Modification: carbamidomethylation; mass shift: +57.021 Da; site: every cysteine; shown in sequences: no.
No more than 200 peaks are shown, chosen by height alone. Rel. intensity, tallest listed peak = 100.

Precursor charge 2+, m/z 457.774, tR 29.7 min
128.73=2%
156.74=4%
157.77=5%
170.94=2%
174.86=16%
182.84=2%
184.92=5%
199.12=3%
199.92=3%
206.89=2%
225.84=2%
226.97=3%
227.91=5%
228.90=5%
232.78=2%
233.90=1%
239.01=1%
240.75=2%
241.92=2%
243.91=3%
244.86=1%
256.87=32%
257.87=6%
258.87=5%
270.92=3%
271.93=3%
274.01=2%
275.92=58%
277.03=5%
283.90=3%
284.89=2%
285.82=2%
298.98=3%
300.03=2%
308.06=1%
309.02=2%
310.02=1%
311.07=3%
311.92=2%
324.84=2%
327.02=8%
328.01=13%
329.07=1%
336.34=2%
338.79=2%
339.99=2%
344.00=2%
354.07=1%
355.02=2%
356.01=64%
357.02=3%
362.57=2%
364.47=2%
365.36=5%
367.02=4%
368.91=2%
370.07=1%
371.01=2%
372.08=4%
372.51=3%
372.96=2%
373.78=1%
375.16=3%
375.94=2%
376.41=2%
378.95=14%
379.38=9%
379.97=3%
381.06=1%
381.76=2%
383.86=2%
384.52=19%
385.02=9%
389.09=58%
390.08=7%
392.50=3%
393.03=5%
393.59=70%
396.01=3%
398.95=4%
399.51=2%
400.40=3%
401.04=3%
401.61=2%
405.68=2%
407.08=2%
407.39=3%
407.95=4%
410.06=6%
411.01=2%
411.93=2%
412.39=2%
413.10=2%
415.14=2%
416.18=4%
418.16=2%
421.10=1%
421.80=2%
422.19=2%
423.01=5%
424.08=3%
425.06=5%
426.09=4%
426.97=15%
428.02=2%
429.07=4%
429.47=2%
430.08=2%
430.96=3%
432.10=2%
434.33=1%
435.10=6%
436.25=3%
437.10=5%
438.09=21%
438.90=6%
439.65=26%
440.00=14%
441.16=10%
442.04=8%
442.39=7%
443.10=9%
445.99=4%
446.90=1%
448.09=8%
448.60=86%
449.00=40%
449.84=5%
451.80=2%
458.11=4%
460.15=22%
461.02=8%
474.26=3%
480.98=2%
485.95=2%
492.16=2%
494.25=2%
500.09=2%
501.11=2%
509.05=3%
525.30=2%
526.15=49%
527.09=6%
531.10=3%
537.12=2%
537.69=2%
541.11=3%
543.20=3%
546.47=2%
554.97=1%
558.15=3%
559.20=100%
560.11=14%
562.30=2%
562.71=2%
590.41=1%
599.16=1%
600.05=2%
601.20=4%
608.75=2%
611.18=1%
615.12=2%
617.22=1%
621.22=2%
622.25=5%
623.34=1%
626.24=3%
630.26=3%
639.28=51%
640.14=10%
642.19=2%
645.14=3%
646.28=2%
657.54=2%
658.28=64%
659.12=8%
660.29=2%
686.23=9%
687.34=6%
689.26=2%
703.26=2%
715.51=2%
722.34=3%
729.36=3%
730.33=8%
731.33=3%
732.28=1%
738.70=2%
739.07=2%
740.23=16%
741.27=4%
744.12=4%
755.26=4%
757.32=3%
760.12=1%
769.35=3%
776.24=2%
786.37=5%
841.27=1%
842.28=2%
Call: GAQVVALTR
Estimated confidence: 99%
Next best: none found
Modifications: none; Molecular formula: C39H71N13O12; Calculated monoisotopic mass: 913.5345 Da; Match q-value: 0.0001; Observed mass: 913.533 Da; Residues whose order the peaks leave open: G1-A2
Peak identities: 174.86 y1 +R; 275.92 y2 +T; 389.09 y3 +L; 460.15 y4 +A; 559.20 y5 +V; 658.28 y6 +V; 786.37 y7 +Q; 393.59 y7++; 256.87 b3 +GAQ; 356.01 b4 +V; 526.15 b6 +VA; 639.28 b7 +L; 740.23 b8 +T; 372.08 y3-NH3; 443.10 y4-NH3; 769.35 y7-NH3; 437.10 b5-H2O; 438.09 b5-NH3; 622.25 b7-NH3; 328.01 a4; 448.60 parent-H2O++; 357.02 b4 isotope; 390.08 y3 isotope; 438.90 b5-NH3 isotope; 461.02 y4 isotope; 527.09 b6 isotope; 560.11 y5 isotope; 623.34 b7-NH3 isotope; 640.14 b7 isotope; 659.12 y6 isotope; 741.27 b8 isotope

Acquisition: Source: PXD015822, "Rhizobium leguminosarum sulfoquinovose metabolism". The material is from Rhizobium cf. leguminosarum. The sample: material: whole cell lysate; treatment: sulfoquinovose. Proteins were digested with trypsin. Instrument: LTQ Orbitrap Elite, CID. The fragment scans are low resolution (about ±0.5 m/z).